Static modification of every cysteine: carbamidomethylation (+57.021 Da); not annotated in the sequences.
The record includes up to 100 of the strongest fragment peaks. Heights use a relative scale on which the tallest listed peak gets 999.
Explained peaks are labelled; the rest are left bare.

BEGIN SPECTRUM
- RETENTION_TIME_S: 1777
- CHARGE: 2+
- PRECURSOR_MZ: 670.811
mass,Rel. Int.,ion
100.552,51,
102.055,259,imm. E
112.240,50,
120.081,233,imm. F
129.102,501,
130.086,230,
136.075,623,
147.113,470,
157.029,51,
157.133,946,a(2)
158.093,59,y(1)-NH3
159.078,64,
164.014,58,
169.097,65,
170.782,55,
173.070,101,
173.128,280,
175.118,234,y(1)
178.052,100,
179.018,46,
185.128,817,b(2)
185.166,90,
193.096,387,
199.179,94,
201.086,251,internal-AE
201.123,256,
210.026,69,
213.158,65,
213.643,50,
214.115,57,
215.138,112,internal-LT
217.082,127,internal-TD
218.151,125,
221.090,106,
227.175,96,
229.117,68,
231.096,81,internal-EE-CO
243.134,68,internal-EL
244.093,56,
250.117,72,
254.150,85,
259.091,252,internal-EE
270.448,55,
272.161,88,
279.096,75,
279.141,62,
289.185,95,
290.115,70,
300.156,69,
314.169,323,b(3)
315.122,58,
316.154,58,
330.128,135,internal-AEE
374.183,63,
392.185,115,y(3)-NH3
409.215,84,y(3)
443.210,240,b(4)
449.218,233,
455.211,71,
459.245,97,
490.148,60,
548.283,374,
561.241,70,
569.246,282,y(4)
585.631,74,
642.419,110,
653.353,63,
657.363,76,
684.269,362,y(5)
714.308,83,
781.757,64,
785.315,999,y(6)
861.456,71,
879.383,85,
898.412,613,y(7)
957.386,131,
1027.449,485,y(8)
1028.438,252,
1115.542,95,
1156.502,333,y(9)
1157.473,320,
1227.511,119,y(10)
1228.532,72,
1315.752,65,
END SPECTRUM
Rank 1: LAEELTDCSFR
Match confidence: almost certain
Competing matches: none
Modifications: only the fixed ones | Formula: C56H89N15O21S | Monoisotopic mass: 1339.6078 Da | Matched intensity: 50% | Bond coverage: 9 of 10 | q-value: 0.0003 | Protein: Uncharacterized EAL-domain containing protein YkuI (ykuI, O35014) | Species: Bacillus subtilis | Precursor neutral mass: 1339.607 Da | Order not shown by the fragments: S9-F10

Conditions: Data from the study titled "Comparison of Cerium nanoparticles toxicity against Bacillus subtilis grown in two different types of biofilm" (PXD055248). Organism of origin: Bacillus subtilis. Recorded for this sample: strain: NCIB3610. The enzyme used for digestion was trypsin. These spectra were measured on Q Exactive.